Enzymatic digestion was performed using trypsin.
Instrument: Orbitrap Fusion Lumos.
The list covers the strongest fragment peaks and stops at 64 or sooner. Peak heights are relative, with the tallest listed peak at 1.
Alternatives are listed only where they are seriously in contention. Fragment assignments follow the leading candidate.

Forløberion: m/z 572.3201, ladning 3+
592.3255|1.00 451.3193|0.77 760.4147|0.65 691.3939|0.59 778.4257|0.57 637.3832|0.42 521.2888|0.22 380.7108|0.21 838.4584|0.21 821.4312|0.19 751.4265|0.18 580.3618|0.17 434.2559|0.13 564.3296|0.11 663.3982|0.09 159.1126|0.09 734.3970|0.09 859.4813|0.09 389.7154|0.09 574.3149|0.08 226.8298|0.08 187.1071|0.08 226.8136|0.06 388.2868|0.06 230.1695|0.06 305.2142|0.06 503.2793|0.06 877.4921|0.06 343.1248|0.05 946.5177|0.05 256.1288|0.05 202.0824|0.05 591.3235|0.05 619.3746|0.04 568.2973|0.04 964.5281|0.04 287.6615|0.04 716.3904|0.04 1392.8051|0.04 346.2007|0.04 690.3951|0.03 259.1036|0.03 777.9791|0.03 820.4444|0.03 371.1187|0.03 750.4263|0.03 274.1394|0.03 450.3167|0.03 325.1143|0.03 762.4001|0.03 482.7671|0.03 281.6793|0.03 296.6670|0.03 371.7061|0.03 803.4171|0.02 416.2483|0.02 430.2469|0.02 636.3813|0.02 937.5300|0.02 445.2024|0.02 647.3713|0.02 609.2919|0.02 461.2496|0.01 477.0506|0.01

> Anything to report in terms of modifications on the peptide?
Yes. The peptide carries the following: a TMTpro tag on the N-terminus, deamidation on Q10 and a TMTpro tag on K11.

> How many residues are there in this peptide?
11 residues.

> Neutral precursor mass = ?
A neutral mass of 1713.938 Da follows from (m/z − 1.00728) × 3.

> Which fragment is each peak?
159.1126 int. VS-CO | 187.1071 int. VS | 202.0824 int. SN | 256.1288 int. SVS-H2O | 259.1036 int. SNG | 274.1394 int. SVS | 305.2142 cleaved tag | 434.2559 b1 | 451.3193 y1 | 503.2793 b2-H2O | 521.2888 b2 | 564.3296 a3 | 574.3149 b3-H2O | 580.3618 y2 | 592.3255 b3 | 619.3746 y3-H2O | 637.3832 y3 | 663.3982 a4 | 691.3939 b4 | 734.3970 y4-NH3 | 750.4263 a5 | 751.4265 y4 | 760.4147 b5-H2O | 778.4257 b5 | 820.4444 y5-H2O | 821.4312 y5-NH3 | 838.4584 y5 | 859.4813 b6-H2O | 877.4921 b6 | 937.5300 y6 | 946.5177 b7-H2O | 964.5281 b7

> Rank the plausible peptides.
(tmtpro)-ESAVSVSNGQ(deam)K(tmtpro) (prob. 0.99)